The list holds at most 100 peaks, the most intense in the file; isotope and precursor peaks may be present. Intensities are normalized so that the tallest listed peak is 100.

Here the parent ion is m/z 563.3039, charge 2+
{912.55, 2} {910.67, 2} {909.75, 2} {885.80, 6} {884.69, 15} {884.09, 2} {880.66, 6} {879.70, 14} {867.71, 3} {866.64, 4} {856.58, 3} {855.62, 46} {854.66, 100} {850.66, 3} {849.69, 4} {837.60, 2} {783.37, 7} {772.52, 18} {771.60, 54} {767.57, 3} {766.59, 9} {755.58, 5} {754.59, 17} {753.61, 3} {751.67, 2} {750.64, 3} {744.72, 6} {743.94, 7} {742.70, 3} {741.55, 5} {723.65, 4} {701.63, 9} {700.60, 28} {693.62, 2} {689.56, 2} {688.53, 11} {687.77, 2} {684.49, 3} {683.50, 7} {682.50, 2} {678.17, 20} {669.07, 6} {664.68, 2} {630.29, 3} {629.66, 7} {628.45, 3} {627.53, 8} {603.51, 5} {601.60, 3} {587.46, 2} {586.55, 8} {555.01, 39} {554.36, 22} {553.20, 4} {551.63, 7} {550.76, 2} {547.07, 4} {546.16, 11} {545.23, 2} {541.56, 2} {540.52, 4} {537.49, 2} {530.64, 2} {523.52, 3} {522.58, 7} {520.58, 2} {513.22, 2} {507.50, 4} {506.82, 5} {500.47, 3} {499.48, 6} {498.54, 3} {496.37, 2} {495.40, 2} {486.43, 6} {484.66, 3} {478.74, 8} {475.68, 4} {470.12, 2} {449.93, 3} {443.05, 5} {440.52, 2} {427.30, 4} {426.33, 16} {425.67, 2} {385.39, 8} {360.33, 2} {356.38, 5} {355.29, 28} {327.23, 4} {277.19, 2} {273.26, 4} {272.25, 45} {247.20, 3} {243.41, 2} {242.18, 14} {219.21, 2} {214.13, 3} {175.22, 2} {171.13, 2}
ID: [+42.0106]-AGAIANSNLPR (high)
PTMs: acetylation on the N-terminus
Formula: C47H80N16O16
Theoretical neutral mass: 1124.5938 Da
Precursor error: -0.5 ppm
Share of listed intensity explained: 60%
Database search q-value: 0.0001
Precursor neutral mass: 1124.593 Da
Residues the ladder does not order: A1-A3, P10-R11
Annotation: b3 242.18, y2 272.25, b4 355.29, b4 iso1 356.38, y3 385.39, b5 426.33, b5 iso1 427.30, y4 499.48, b6 540.52, p-H2O 2+ 554.36, y5 586.55, y5 iso1 587.46, b7 627.53, b7 iso1 628.45, y6 700.60, y6 iso1 701.63, b8 741.55, b8 iso1 742.70, y7-H2O 753.61, y7-NH3 754.59, y7-NH3 iso1 755.58, y7 771.60, y7 iso1 772.52, b9 854.66, b9 iso1 855.62, y8-H2O 866.64, y8 884.69, y8 iso1 885.80

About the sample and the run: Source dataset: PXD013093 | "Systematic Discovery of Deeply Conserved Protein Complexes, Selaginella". The analysed material came from Selaginella moellendorffii. Conditions of this sample: run type: fraction series; material: green tissue; extract: native protein extract, size exclusion chromatography; fraction: SEC fraction 26. Peptides were generated by digestion with trypsin. Mass spectrometer: Orbitrap Fusion Lumos. MS2 resolution: low (0.5 m/z tolerance).